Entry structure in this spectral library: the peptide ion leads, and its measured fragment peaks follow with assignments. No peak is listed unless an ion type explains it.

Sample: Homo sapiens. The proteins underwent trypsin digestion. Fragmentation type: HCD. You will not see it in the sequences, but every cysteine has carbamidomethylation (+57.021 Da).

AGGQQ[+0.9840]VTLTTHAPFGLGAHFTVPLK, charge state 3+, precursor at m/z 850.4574
[129.0664,9] = b2+; [129.1025,12] = y1-H2O+; [130.0864,10] = y1-NH3+; [147.1129,33] = y1+; [186.0873,33] = b3+;
[243.1086,11] = internal GGQ; [260.1972,9] = y2+; [314.1452,23] = b4+; [315.1309,8] = internal GQQ[+0.9840]; [357.2498,100] = y3+;
[411.1976,9] = internal TTHA; [421.2485,10] = y7++; [443.1883,28] = b5+; [514.2639,10] = a6+; [542.2535,11] = b6+;
[692.3911,32] = y13++; [704.4376,10] = y6+; [796.4378,28] = y15++; [841.4845,9] = y7+; [846.9678,11] = y16++;
[897.4863,36] = y17++; [954.0226,41] = y18++; [969.5564,25] = y9+; [1004.5541,78] = y19++; [1054.0867,35] = y20++;
[1054.5853,51] = y20++ 13C; [1088.0421,10] = b22-H2O++; [1088.5616,32] = b22-NH3++; [1110.1088,9] = y21-NH3++; [1118.6168,23] = y21++;
[1119.1217,37] = y21++ 13C; [1139.6417,25] = y11+; [1166.5812,10] = b12+; [1383.7889,86] = y13+; [1454.8037,9] = y14+
Posterior probability: 95%